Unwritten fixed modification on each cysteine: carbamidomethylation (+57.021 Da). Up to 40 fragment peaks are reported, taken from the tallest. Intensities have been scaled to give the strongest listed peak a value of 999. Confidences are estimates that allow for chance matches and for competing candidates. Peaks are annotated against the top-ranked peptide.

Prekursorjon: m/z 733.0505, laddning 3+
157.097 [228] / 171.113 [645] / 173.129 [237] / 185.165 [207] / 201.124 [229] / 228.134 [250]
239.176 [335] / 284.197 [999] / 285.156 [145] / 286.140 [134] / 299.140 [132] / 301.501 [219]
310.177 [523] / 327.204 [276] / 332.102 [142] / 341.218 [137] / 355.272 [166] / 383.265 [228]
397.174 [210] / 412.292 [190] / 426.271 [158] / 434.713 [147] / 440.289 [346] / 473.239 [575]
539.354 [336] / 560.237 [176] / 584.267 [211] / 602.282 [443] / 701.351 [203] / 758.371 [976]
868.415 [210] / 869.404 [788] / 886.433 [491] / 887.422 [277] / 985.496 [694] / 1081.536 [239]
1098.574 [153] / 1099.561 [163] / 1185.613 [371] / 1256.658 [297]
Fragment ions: y2 = 310.18 | y3 = 473.24 | y4 = 602.28 | y5 = 701.35 | y6 = 758.37 | y7 = 886.43 | y8 = 985.50 | y9 = 1098.57 | y10 = 1185.61 | y11 = 1256.66 | b2 = 171.11 | b3 = 284.20 | b4 = 383.27 | b5 = 440.29 | b6 = 539.35 | b12 = 1099.56 | y4-H2O = 584.27 | y7-H2O = 868.42 | y7-NH3 = 869.40 | y7-H2O 2+ = 434.71 | b12-H2O = 1081.54 | a4 = 355.27 | a5 = 412.29 | VG internal = 157.10 | SL-CO internal = 173.13 | SL internal = 201.12 | VQ internal = 228.13 | VQG internal = 285.16 | GVE internal = 286.14 | GNC internal = 332.10 | LVQ internal = 341.22
Likeliest peptide: VAIVGVGNCAASLVQGVEYYK 99%
Modified residues: only the fixed ones; Formula: C98H157N25O30S; Calculated mass: 2196.1249 Da; Precursor error: +2.2 ppm; Intensity explained: 85%; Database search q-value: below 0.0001; Measured neutral mass: 2196.130 Da

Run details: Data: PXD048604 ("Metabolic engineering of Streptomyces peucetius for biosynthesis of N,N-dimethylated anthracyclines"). The sample derives from Streptomyces peucetius subsp. caesius. Proteolysis: trypsin. MS instrument: Q Exactive HF | fragmentation: HCD.